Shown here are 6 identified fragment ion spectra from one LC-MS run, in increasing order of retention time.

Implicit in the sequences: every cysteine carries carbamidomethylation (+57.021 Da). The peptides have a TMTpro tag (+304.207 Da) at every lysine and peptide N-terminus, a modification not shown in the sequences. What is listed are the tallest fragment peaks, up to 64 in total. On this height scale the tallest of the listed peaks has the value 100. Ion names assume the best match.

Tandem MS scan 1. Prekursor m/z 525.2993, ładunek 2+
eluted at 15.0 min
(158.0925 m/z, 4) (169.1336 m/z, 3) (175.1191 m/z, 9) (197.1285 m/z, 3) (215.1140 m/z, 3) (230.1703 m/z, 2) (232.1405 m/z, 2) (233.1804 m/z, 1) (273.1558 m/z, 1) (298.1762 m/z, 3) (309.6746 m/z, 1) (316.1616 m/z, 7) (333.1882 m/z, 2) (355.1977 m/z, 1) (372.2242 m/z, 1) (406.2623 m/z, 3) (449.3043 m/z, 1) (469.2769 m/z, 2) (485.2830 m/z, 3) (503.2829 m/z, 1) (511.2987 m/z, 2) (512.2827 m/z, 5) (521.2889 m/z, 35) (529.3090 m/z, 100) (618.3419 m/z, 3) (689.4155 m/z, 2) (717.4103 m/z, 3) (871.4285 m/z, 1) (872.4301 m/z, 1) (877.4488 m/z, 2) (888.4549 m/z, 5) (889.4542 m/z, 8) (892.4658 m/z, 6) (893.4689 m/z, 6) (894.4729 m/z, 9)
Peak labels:
| m/z | ion |
|---|---|
| 175.1191 | y1 +R |
| 232.1405 | y2 +G |
| 333.1882 | y3 +T |
| 529.3090 | y5 +PV |
| 406.2623 | b1 +T |
| 521.2889 | b2 +D |
| 618.3419 | b3 +P |
| 717.4103 | b4 +V |
| 158.0925 | y1-NH3 |
| 215.1140 | y2-NH3 |
| 316.1616 | y3-NH3 |
| 511.2987 | y5-H2O |
| 512.2827 | y5-NH3 |
| 503.2829 | b2-H2O |
| 689.4155 | a4 |
| 169.1336 | PV-CO internal |
| 197.1285 | PV internal |
| 298.1762 | PVT internal |
| 355.1977 | PVTG internal |
Leading candidate: TDPVTGR
Assignment confidence: confident
Other contenders: none found
Chemical formula: C38[13C]7H77N11[15N]2O15
Measured neutral mass: 1048.584 Da

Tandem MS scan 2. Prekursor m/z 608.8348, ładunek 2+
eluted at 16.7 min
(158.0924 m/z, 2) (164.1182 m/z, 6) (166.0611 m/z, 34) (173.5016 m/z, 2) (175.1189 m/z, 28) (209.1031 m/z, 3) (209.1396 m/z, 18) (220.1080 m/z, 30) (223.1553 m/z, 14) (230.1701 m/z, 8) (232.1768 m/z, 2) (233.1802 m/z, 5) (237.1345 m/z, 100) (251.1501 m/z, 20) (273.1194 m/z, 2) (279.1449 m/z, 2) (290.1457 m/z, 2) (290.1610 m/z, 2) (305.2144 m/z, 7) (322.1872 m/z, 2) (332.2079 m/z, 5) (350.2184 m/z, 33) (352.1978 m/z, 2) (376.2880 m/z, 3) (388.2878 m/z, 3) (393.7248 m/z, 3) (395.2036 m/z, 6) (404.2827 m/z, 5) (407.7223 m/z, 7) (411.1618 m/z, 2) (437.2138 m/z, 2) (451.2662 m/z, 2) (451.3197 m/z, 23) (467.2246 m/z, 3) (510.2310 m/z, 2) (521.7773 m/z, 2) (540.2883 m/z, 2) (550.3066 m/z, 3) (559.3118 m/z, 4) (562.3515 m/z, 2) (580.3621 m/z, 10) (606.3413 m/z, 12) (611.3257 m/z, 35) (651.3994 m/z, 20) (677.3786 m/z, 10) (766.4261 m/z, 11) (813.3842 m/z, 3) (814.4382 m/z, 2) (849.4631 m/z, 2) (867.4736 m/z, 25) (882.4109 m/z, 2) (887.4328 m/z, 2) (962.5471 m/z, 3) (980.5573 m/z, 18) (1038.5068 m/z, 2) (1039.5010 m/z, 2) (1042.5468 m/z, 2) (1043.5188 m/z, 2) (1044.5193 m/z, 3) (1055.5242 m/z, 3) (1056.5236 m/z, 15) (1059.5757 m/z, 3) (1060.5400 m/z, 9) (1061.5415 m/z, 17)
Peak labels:
| m/z | ion |
|---|---|
| 175.1189 | y1 +R |
| 290.1457 | y2 +D |
| 540.2883 | y4 +HL |
| 611.3257 | y5 +A |
| 813.3842 | y7 +SD |
| 404.2827 | b1 +V |
| 606.3413 | b3 +SD |
| 677.3786 | b4 +A |
| 814.4382 | b5 +H |
| 407.7223 | b5 2+ |
| 1042.5468 | b7 +LD |
| 521.7773 | b7 2+ |
| 158.0924 | y1-NH3 |
| 273.1194 | y2-NH3 |
| 376.2880 | a1 |
| 305.2144 | tag ion |
Leading candidate: VSDAHLDR
Assignment confidence: confident
Other contenders: none found
Chemical formula: C45[13C]7H86N14[15N]2O17
Measured neutral mass: 1215.655 Da

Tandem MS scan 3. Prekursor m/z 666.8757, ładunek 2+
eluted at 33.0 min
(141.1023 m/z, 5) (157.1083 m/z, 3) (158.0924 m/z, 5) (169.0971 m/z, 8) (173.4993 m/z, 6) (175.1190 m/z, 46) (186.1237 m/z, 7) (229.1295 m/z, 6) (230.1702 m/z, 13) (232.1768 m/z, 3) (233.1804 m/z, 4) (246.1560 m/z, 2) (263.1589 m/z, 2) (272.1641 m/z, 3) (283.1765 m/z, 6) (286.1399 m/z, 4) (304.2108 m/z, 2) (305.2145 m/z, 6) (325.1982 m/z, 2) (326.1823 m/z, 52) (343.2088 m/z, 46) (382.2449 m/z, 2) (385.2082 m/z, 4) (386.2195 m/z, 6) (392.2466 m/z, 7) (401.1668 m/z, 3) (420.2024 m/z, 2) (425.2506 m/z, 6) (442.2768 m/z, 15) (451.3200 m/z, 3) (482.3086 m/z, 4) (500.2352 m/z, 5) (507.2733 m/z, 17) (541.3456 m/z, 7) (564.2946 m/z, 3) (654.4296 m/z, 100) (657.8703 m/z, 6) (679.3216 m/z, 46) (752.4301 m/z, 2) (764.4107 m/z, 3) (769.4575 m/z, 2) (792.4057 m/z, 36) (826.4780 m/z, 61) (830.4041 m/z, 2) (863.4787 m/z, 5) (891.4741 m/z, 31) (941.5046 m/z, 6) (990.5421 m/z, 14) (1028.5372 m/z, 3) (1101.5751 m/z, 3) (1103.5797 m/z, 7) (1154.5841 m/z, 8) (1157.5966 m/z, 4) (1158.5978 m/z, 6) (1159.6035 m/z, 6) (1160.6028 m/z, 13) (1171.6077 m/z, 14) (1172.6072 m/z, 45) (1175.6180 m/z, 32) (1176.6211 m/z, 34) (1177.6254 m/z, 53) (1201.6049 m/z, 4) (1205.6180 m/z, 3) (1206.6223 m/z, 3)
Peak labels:
| m/z | ion |
|---|---|
| 175.1190 | y1 +R |
| 246.1560 | y2 +A |
| 343.2088 | y3 +P |
| 442.2768 | y4 +V |
| 541.3456 | y5 +V |
| 654.4296 | y6 +L |
| 769.4575 | y7 +D |
| 826.4780 | y8 +G |
| 941.5046 | y9 +D |
| 392.2466 | b1 +S |
| 507.2733 | b2 +D |
| 564.2946 | b3 +G |
| 679.3216 | b4 +D |
| 792.4057 | b5 +L |
| 891.4741 | b6 +V |
| 990.5421 | b7 +V |
| 157.1083 | y1-H2O |
| 158.0924 | y1-NH3 |
| 229.1295 | y2-NH3 |
| 325.1982 | y3-H2O |
| 326.1823 | y3-NH3 |
| 425.2506 | y4-NH3 |
| 752.4301 | y7-NH3 |
| 764.4107 | a5 |
| 863.4787 | a6 |
| 657.8703 | p-H2O 2+ |
| 141.1023 | PA-CO internal |
| 169.0971 | PA internal |
| 286.1399 | GDL internal |
| 385.2082 | GDLV internal |
| 401.1668 | DGDL internal |
| 305.2145 | tag ion |
Leading candidate: SDGDLVVPAR
Assignment confidence: confident
Other contenders: none found
Chemical formula: C51[13C]7H98N14[15N]2O19
Source protein: Metabolism of cobalamin associated A (Mmaa, A0ABK0LT57)
Measured neutral mass: 1331.737 Da

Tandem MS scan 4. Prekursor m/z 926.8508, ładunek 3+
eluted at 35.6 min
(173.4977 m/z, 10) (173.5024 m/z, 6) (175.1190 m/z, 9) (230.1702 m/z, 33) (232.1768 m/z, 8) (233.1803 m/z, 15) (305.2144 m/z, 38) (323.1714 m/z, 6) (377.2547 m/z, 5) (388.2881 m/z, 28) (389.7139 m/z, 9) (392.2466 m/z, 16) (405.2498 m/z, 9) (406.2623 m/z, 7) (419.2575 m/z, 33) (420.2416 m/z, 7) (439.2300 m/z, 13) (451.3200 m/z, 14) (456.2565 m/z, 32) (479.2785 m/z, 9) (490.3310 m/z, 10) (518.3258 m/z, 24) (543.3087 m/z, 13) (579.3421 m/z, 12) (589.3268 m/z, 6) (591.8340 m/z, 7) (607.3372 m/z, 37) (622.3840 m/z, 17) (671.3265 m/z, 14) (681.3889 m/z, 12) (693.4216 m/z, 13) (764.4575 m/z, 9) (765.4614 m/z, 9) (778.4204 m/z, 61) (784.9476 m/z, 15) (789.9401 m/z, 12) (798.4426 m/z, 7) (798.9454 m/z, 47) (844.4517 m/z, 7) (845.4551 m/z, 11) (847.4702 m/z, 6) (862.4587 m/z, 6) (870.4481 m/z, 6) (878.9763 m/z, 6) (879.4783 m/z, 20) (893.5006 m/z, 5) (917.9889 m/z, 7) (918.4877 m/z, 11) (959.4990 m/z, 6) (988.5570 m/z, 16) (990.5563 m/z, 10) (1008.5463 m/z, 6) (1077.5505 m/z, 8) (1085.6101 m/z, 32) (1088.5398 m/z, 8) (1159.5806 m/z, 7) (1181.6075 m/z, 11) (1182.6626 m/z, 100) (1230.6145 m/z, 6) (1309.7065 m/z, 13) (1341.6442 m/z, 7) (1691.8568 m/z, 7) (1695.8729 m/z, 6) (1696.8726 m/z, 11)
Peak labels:
| m/z | ion |
|---|---|
| 175.1190 | y1 +R |
| 456.2565 | y4 +PPS |
| 778.4204 | y7 +PPQ |
| 389.7139 | y7 2+ |
| 988.5570 | y9 +PL |
| 1085.6101 | y10 +P |
| 543.3087 | y10 2+ |
| 1182.6626 | y11 +P |
| 591.8340 | y11 2+ |
| 392.2466 | b1 +S |
| 479.2785 | b2 +S |
| 607.3372 | b3 +Q |
| 862.4587 | b6 +PGT |
| 1077.5505 | b8 +SQ |
| 798.9454 | b10 2+ +SK |
| 847.4702 | b11 2+ +P |
| 439.2300 | y4-NH3 |
| 589.3268 | b3-H2O |
| 844.4517 | b6-H2O |
| 789.9401 | b10-H2O 2+ |
| 579.3421 | a3 |
| 323.1714 | PPQ internal |
| 405.2498 | PPPL internal |
| 305.2144 | tag ion |
Leading candidate: SSQPGTSQSKPPPLPPQPPSR
Assignment confidence: confident
Other contenders: none found
Chemical formula: C110[13C]14H202N30[15N]4O37
Source protein: ArfGAP with SH3 domain, ankyrin repeat and PH domain 2 (Asap2, A0A8I6GLF1)
Measured neutral mass: 2777.531 Da

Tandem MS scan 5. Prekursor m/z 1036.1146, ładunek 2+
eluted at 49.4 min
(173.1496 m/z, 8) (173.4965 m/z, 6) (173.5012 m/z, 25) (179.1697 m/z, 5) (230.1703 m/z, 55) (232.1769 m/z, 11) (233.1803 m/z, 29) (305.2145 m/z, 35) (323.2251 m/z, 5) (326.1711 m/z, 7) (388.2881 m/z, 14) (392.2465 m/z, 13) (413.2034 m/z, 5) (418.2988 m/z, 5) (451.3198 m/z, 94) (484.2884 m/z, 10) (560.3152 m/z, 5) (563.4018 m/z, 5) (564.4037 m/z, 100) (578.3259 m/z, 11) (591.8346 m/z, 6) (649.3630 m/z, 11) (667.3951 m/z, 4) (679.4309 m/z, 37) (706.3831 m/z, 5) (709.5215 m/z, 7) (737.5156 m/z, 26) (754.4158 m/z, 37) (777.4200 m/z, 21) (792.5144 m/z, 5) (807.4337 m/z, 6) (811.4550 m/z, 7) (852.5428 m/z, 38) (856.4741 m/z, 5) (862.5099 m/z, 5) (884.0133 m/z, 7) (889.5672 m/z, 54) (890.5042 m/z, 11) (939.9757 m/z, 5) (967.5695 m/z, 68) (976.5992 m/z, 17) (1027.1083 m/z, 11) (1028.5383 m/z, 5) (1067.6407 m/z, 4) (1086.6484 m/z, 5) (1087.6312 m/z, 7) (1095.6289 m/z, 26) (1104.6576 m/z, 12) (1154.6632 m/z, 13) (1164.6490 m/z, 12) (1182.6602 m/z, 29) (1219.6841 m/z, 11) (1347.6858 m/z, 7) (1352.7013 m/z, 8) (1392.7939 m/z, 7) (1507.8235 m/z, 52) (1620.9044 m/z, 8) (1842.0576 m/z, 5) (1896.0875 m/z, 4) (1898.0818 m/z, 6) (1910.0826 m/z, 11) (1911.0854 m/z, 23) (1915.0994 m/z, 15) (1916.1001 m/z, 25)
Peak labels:
| m/z | ion |
|---|---|
| 451.3198 | y1 +K |
| 564.4037 | y2 +I |
| 679.4309 | y3 +D |
| 792.5144 | y4 +L |
| 889.5672 | y5 +P |
| 976.5992 | y6 +S |
| 1104.6576 | y7 +Q |
| 1219.6841 | y8 +D |
| 737.5156 | b1 +K |
| 852.5428 | b2 +D |
| 967.5695 | b3 +D |
| 1095.6289 | b4 +Q |
| 1182.6602 | b5 +S |
| 591.8346 | b5 2+ |
| 1392.7939 | b7 +PL |
| 1507.8235 | b8 +D |
| 754.4158 | b8 2+ |
| 1620.9044 | b9 +I |
| 1086.6484 | y7-H2O |
| 1087.6312 | y7-NH3 |
| 1164.6490 | b5-H2O |
| 709.5215 | a1 |
| 1154.6632 | a5 |
| 1027.1083 | p-H2O 2+ |
| 326.1711 | PLD internal |
| 413.2034 | SPLD internal |
| 305.2145 | tag ion |
Leading candidate: KDDQSPLDIK
Assignment confidence: confident
Other contenders: none found
Chemical formula: C73[13C]21H158N16[15N]6O28
Source protein: Microtubule-associated protein 2 (Map2, P15146)
Measured neutral mass: 2070.215 Da

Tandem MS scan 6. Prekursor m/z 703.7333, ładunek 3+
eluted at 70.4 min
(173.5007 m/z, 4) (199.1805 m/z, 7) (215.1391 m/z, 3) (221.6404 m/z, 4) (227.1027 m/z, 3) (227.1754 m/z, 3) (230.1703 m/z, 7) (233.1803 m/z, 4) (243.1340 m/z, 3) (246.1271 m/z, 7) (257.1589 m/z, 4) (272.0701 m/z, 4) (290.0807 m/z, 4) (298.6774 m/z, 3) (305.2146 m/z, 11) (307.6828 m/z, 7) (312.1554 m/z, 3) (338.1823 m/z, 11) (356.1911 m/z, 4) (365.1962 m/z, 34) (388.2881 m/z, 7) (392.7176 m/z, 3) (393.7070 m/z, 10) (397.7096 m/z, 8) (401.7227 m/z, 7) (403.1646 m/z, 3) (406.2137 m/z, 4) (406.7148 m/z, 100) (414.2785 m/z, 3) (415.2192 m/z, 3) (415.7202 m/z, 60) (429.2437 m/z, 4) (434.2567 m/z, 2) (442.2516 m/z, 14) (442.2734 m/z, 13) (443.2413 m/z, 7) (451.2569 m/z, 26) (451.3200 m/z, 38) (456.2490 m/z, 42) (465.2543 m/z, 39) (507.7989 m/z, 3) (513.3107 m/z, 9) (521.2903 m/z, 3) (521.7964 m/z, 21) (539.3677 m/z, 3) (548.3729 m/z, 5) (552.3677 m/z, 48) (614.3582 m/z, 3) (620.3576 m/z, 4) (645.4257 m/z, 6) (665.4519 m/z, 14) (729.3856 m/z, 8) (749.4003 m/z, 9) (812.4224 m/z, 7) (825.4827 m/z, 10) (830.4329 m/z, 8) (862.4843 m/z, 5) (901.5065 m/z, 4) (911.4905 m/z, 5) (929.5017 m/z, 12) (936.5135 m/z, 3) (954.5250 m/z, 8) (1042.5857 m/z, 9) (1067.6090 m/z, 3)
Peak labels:
| m/z | ion |
|---|---|
| 451.3200 | y1 +K |
| 552.3677 | y2 +T |
| 665.4519 | y3 +L |
| 825.4827 | y4 +C |
| 954.5250 | y5 +E |
| 1067.6090 | y6 +I |
| 442.2734 | b1 +H |
| 221.6404 | b1 2+ |
| 513.3107 | b2 +A |
| 257.1589 | b2 2+ |
| 614.3582 | b3 +T |
| 307.6828 | b3 2+ |
| 729.3856 | b4 +D |
| 365.1962 | b4 2+ |
| 830.4329 | b5 +T |
| 415.7202 | b5 2+ |
| 929.5017 | b6 +V |
| 465.2543 | b6 2+ |
| 1042.5857 | b7 +L |
| 521.7964 | b7 2+ |
| 936.5135 | y5-H2O |
| 298.6774 | b3-H2O 2+ |
| 356.1911 | b4-H2O 2+ |
| 812.4224 | b5-H2O |
| 406.7148 | b5-H2O 2+ |
| 911.4905 | b6-H2O |
| 456.2490 | b6-H2O 2+ |
| 414.2785 | a1 |
| 901.5065 | a6 |
| 199.1805 | LI-CO internal |
| 215.1391 | LT internal |
| 227.1754 | LI internal |
| 243.1340 | IE internal |
| 272.0701 | EC-H2O internal |
| 290.0807 | EC internal |
| 403.1646 | IEC internal |
| 305.2146 | tag ion |
Leading candidate: HATDTVLIECLTK
Assignment confidence: confident
Other contenders: none found
Chemical formula: C80[13C]14H159N19[15N]4O28S
Measured neutral mass: 2108.178 Da

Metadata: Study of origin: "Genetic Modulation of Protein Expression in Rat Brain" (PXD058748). In terms of species, the sample is from Rattus norvegicus. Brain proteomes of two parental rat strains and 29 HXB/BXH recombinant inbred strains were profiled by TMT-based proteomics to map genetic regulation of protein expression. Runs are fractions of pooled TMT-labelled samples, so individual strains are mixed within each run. Recorded for this sample: material: whole brain. The peptides result from digestion with trypsin. Run on Orbitrap Fusion, fragmented with HCD.